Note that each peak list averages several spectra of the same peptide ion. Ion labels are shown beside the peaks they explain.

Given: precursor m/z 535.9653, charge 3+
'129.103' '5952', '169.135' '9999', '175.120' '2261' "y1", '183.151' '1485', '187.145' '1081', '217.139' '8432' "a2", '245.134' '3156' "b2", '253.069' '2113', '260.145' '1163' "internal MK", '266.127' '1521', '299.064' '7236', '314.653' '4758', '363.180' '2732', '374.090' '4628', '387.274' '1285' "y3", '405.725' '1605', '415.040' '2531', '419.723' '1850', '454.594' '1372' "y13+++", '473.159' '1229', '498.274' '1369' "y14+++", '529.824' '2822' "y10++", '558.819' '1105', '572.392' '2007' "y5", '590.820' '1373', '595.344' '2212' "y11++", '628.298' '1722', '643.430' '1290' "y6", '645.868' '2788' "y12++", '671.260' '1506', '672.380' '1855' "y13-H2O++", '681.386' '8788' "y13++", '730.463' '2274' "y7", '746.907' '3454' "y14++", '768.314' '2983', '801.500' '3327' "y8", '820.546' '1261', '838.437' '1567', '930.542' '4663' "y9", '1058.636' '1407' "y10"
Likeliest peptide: LMATMKEASAGKLVR
Reliability: 0.99
Formula: C68H124N20O20S2 | Backbone bonds with an ion: 12 of 14 | Organism: Escherichia coli | Stretches of unproven order: G11-K12, L13-V14

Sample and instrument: Organism(s): Escherichia coli. MS2 fragmentation method: HCD.